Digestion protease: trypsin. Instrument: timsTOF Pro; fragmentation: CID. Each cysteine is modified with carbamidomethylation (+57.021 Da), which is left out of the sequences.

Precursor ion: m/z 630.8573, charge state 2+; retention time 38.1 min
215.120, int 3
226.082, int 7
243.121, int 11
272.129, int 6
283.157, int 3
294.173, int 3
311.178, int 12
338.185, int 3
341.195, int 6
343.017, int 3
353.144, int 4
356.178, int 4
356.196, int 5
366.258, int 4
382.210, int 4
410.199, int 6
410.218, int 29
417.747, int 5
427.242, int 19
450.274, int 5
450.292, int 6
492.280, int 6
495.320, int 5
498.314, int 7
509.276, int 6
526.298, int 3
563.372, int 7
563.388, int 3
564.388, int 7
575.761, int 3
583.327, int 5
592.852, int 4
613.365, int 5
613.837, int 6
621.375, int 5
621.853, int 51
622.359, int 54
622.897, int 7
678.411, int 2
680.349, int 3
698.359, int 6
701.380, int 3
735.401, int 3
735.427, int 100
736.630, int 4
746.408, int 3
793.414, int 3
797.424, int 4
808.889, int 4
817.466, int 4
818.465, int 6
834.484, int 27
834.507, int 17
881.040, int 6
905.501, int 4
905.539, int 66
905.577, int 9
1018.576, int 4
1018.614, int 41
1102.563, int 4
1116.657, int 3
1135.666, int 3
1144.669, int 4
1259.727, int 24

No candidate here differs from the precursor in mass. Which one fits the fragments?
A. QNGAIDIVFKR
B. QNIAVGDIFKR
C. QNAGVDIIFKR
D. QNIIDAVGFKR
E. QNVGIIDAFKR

QNIAVGDIFKR, listed as B. Compare the matched b and y ions: 2 for A, 10 for B, 4 for C, 3 for D and 2 for E.

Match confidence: 99%
Peak labels:
y6+	735.43
y8+	905.54
precursor-NH3++	622.36
precursor-H2O++	621.85
y9+	1018.61
y7+	834.48
b4+	427.24
y4+	563.37
b2-NH3+	226.08
b7+	698.36
b4-NH3+	410.20
b5-NH3+	509.28
b3+	356.20
y7++	417.75
b6+	583.33
y3+	450.27
y7-NH3+	817.47
b7-H2O+	680.35
b3-H2O+	338.19
b5+	526.30
b8-H2O+	793.41
y5+	678.41